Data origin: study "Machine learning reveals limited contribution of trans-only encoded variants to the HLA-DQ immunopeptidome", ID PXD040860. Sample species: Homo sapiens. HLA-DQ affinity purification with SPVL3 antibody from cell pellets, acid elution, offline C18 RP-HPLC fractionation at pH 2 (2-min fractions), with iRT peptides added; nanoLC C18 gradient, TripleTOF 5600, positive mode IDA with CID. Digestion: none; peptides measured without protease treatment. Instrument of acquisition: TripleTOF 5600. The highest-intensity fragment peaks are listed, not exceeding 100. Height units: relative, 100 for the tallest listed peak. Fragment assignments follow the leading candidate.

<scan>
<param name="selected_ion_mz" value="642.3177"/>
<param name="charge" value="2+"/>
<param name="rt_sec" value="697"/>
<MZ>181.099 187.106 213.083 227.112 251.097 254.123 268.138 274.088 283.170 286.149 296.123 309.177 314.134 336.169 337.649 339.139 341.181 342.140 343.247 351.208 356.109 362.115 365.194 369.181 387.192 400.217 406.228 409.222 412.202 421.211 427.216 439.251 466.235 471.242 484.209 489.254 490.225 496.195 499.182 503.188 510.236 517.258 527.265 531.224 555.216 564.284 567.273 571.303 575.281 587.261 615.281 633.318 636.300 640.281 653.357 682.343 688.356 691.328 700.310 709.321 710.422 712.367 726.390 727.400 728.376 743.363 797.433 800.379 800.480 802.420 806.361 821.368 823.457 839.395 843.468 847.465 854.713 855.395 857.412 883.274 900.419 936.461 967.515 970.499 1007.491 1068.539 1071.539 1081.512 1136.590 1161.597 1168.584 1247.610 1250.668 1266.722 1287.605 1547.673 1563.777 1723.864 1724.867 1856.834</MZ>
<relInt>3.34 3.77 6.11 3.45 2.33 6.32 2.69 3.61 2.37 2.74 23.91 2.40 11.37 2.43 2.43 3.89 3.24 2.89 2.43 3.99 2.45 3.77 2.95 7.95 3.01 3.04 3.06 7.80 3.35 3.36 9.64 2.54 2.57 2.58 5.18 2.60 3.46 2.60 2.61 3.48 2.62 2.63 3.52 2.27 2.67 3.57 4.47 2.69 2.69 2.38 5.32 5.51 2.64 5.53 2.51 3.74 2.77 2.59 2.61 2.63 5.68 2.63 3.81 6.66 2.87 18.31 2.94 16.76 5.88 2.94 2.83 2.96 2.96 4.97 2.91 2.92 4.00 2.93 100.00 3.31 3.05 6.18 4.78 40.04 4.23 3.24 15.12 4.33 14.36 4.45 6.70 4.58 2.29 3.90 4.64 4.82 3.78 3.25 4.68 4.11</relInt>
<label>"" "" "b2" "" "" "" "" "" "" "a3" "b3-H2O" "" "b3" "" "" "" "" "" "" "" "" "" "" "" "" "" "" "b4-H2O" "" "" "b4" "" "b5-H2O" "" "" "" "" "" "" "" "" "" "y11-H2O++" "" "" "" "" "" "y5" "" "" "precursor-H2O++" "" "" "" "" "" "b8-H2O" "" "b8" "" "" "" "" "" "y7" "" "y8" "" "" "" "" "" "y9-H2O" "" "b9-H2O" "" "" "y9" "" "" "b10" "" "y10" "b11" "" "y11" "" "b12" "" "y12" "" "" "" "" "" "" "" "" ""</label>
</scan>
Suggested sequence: DPTLGGPARAAEE - 0.99
Modifications: none | Elemental formula: C53H86N16O21 | Error: +4.3 ppm | Matched intensity: 54% | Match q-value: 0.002 | From protein: Signaling threshold-regulating transmembrane adapter 1 (SIT1, Q9Y3P8) | Location: 111-123 | Protein's organism: Homo sapiens | Order taken from the database: P7-A8, R9-A10